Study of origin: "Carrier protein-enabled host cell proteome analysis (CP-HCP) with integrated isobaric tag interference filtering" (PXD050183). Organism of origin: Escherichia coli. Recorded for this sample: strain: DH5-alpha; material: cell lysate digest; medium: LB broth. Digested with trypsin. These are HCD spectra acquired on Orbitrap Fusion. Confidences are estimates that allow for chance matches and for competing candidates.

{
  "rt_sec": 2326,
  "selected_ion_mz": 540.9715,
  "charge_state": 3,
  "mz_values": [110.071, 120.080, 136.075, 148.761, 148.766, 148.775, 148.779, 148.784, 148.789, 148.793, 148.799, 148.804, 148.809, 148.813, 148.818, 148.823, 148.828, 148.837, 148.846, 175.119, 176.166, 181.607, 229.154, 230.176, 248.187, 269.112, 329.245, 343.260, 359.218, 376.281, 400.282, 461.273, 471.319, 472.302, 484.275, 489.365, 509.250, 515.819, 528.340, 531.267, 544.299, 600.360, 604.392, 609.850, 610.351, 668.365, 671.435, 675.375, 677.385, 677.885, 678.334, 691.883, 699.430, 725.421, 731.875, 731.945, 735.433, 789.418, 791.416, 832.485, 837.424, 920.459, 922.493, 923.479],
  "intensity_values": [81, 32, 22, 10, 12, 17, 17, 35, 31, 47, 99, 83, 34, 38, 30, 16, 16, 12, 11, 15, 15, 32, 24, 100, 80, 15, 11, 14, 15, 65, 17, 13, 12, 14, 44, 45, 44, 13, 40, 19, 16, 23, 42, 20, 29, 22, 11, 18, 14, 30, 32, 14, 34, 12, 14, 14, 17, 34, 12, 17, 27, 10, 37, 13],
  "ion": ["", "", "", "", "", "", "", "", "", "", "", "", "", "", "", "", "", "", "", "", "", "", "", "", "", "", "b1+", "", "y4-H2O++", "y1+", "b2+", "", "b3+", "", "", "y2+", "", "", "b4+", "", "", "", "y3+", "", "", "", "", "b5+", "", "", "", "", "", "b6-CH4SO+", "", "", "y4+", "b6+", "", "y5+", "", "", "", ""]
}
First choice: [TMT6plex]-VAAGM[Oxidation]NPMDLK[TMT6plex]
Confidence in the match: 99%
Runners-up: none close
Mods: a TMT 6/10/11-plex tag on the N-terminus, oxidation on M5 and a TMT 6/10/11-plex tag on K11
Calculated monoisotopic mass: 1619.8781 Da
Bond coverage: 10 of 10
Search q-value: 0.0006
Protein's organism: Escherichia coli
Observed mass: 1619.893 Da
Order taken from the database: none